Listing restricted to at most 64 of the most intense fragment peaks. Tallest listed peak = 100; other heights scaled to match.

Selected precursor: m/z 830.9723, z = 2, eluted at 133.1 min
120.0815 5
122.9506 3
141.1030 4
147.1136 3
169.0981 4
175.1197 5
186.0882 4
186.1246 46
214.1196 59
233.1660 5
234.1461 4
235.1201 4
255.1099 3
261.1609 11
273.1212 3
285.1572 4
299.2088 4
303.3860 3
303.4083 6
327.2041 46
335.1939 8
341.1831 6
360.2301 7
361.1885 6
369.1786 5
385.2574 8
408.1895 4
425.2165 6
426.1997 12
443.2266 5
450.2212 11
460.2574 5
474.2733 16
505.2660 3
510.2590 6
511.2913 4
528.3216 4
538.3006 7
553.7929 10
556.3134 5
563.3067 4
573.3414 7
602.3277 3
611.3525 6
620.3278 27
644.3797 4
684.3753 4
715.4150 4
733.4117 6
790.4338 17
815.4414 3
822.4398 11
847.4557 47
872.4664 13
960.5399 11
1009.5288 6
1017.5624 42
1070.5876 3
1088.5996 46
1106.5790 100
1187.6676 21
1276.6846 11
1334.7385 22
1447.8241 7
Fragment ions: y1 +K 147.1136; y2 +S 234.1461; y3 +T 335.1939; y4 +D 450.2212; y5 +L 563.3067; y6 +G 620.3278; y7 +I 733.4117; y8 +G 790.4338; y9 +G 847.4557; y10 +L 960.5399; y11 +G 1017.5624; y12 +A 1088.5996; y13 +V 1187.6676; y14 +F 1334.7385; y15 +I 1447.8241; b2 +NV 214.1196; b3 +I 327.2041; b4 +F 474.2733; b5 +V 573.3414; b6 +A 644.3797; y12-H2O 1070.5876; y15-H2O++ 715.4150; b5-NH3 556.3134; b7-NH3 684.3753; a2 186.1246; a3 299.2088; int. IF-CO 233.1660; int. IF 261.1609; int. GLGG 285.1572; int. VIF 360.2301; imm(F) 120.0815
Potential peptides:
- NVIFVAGLGGIGLDTSK - very high
Modifications: none
Chemical formula: C75H125N19O23
Calculated mass: 1659.9196 Da
Precursor mass error: +6.3 ppm
Matched intensity: 64%
Bonds covered: 15 of 16
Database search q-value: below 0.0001
Neutral mass: 1659.930 Da

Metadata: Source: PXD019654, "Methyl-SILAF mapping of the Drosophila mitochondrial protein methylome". Biological source: Drosophila melanogaster. The sample was digested using trypsin. Fragmentation technique: HCD.